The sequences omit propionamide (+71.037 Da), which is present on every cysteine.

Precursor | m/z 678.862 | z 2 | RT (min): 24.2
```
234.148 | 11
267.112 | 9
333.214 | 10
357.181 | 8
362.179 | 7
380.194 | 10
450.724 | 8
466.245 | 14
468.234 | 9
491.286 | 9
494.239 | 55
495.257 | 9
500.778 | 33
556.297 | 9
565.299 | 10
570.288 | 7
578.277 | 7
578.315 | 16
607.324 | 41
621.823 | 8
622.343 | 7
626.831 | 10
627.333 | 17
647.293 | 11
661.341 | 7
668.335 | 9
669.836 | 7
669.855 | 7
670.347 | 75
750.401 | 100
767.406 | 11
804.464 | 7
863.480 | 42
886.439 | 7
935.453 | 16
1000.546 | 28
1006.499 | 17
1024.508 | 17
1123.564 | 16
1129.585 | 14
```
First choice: NLEHIATSSAVSK
Match probability: 99%
Not ruled out: none
Chemical formula: C57H97N17O21 | Taxon: Homo sapiens | Neutral mass: 1355.709 Da | Cleavage: one end was not made by the enzyme
Peaks accounted for: 234.148 (y2) | 267.112 (EH internal) | 333.214 (y3) | 357.181 (b3) | 380.194 (LEH internal) | 466.245 (a4) | 468.234 (b9-H2O 2+) | 491.286 (y5) | 494.239 (b4) | 500.778 (y10 2+) | 556.297 (y11-H2O 2+) | 565.299 (y11 2+) | 578.315 (y6) | 607.324 (b5) | 661.341 (b6-NH3) | 669.855 (precursor-H2O 2+) | 670.347 (precursor-NH3 2+) | 750.401 (y8) | 863.480 (y9) | 935.453 (b9-H2O) | 1000.546 (y10) | 1006.499 (b10-H2O) | 1024.508 (b10) | 1123.564 (b11) | 1129.585 (y11)

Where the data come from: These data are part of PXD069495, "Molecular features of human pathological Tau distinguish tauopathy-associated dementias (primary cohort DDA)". The sample was prepared from Homo sapiens. Conditions of this sample: material: cerebral cortex; clinical group: Alzheimer disease; extract: sarkosyl-insoluble fraction. Digestion was done with trypsin. Data were collected on timsTOF Pro.